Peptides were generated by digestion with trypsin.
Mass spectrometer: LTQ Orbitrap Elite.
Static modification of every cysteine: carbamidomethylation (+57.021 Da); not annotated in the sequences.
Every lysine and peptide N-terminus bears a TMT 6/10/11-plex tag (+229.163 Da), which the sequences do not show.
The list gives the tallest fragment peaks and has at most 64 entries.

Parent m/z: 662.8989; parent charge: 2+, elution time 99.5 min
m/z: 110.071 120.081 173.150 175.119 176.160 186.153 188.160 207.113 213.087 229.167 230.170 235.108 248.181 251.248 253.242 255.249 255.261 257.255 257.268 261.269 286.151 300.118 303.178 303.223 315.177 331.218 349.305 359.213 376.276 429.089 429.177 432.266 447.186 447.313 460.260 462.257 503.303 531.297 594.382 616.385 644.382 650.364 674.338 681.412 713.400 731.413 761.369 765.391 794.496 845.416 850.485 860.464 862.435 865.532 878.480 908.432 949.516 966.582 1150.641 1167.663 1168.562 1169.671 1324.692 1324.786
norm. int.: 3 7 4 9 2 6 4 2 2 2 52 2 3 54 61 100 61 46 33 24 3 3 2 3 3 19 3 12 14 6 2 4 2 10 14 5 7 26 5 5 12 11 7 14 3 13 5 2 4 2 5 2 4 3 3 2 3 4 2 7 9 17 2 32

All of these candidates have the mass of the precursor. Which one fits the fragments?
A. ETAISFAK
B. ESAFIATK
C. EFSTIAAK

Option A. Series b and y, matched ions: 14 for A, 4 for B and 6 for C.

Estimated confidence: 99%
Annotated peaks: 120.081 immonium F, 230.170 intact tag, 331.218 a(1), 359.213 b(1), 376.276 y(1), 432.266 a(2), 447.313 y(2), 460.260 b(2), 503.303 a(3), 531.297 b(3), 594.382 y(3), 616.385 a(4), 644.382 b(4), 681.412 y(4), 713.400 b(5)-H2O, 731.413 b(5), 794.496 y(5), 850.485 a(6), 860.464 b(6)-H2O, 865.532 y(6), 878.480 b(6), 949.516 b(7), 966.582 y(7), 1324.786 prec